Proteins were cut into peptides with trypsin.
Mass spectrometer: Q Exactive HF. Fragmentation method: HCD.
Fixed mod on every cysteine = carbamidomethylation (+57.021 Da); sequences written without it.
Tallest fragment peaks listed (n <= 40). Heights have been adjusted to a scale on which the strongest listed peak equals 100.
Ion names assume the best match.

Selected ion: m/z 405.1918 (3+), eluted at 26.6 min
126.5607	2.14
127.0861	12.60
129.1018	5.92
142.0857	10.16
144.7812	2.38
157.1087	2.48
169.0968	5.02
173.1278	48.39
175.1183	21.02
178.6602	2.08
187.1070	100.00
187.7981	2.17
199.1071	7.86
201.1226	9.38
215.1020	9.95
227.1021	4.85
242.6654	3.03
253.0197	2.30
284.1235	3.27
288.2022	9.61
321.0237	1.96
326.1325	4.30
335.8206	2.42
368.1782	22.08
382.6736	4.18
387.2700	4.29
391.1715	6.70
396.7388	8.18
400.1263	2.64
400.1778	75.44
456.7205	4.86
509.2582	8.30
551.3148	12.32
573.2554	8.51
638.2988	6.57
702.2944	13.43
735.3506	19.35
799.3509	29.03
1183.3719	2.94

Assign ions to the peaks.
157.1087: y1-H2O+; 173.1278: internal-SL-CO; 175.1183: y1+; 187.1070: a2+; 199.1071: internal-PE-CO; 201.1226: internal-SL; 215.1020: b2+; 227.1021: internal-PE; 284.1235: b3-H2O+; 368.1782: y6-CH4SO++; 391.1715: y6-H2O++; 400.1778: y6++; 456.7205: y7++; 509.2582: y4-CH4SO+; 573.2554: y4+; 638.2988: y5-CH4SO+; 702.2944: y5+; 735.3506: y6-CH4SO+; 799.3509: y6+

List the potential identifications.
DVSLPENM[Oxidation]HR - high

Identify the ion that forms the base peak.
mz=187.1070; ion=a2+; description=the first 2 residues (DV), charge 1+, minus CO

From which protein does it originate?
Stomatin-like protein, putative protease (NVIE_029810, A0A060HP38), residues 174 to 183.